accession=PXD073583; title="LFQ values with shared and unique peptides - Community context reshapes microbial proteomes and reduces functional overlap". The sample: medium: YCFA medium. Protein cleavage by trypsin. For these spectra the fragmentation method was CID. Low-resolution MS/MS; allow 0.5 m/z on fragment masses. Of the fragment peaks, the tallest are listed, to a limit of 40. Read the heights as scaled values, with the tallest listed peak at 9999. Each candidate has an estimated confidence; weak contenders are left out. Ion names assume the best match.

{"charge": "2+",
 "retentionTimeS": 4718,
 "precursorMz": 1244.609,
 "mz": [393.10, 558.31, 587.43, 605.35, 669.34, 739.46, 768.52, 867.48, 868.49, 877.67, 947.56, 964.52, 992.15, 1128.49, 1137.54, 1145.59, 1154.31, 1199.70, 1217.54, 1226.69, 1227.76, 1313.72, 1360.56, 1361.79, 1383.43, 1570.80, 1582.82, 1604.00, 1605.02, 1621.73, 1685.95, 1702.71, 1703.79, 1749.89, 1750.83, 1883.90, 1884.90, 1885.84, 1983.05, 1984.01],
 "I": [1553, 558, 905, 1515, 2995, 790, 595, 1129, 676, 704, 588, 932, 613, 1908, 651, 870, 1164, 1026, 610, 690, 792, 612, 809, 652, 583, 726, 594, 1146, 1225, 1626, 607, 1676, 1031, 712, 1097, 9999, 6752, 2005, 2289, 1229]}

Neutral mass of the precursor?
2487.203 Da = 2 × (m/z − 1.00728).

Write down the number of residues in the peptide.
Residues: 21.

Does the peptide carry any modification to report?
No, none.

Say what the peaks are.
393.10 = b(3), 587.43 = b(5)-H2O, 605.35 = b(5), 739.46 = y(6), 867.48 = y(7), 868.49 = y(7) 13C, 992.15 = y(17)++, 1128.49 = y(9), 1154.31 = b(20)++, 1199.70 = y(10), 1360.56 = b(12), 1570.80 = y(13), 1621.73 = b(14), 1685.95 = y(14), 1749.89 = b(15), 1883.90 = y(16), 1884.90 = y(16) 13C, 1983.05 = y(17), 1984.01 = y(17) 13C

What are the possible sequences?
* NMFIVPTDEELANFKPDFVVY 99%

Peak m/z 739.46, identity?
At m/z 739.46 the ion is y(6), which denotes the last 6 residues (PDFVVY), charge 1+.

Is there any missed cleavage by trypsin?
No.

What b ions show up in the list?
b3, b5, b12, b14, b15 and b20.

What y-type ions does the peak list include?
y6, y7, y9, y10, y13, y14, y16 and y17.